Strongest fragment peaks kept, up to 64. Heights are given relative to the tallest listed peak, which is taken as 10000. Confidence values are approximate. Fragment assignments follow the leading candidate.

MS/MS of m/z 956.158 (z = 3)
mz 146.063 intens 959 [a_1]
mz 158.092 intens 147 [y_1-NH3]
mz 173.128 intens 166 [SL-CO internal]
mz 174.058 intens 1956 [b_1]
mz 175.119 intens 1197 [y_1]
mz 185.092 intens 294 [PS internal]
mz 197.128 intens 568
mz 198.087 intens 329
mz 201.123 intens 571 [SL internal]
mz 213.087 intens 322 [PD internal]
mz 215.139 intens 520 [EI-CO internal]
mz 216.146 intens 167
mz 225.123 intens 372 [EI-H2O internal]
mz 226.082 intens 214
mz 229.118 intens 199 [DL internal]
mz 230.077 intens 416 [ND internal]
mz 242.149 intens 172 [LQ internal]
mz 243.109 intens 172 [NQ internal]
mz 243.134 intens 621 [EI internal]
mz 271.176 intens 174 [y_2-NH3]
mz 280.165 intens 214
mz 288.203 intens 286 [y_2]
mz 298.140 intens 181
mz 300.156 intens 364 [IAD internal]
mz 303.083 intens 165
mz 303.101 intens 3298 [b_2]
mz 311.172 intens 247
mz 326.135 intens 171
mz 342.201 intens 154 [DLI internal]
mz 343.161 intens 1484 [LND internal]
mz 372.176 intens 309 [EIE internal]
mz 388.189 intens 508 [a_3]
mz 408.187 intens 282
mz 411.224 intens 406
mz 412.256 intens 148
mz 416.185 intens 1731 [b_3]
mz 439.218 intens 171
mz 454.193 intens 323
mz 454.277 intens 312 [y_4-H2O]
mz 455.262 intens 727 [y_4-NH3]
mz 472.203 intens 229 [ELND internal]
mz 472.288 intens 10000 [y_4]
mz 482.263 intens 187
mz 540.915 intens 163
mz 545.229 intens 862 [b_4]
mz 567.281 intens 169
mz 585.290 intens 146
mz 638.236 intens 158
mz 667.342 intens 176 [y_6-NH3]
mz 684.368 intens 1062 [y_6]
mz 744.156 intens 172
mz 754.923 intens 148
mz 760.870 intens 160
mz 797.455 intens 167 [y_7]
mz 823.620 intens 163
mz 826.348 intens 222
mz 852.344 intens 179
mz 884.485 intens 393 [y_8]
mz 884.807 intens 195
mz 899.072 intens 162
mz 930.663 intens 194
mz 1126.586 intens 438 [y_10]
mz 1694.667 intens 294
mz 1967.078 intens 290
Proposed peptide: [Acetyl]-MEIELNDLIADLQSLNQSLPDPSLR
Posterior probability: 90%
Formula: C123H204N32O44S
Calculated monoisotopic mass: 2865.4430 Da
Cleavages seen: 11 of 24
Species: Pisum sativum

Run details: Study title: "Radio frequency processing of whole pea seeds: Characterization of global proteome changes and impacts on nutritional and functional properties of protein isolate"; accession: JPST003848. Origin (species): Lathyrus oleraceus subsp. oleraceus. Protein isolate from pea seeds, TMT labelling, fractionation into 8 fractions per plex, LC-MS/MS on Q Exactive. Sample conditions: material: seed protein isolate. Digested with trypsin. Tandem mass spectra were obtained on Q Exactive.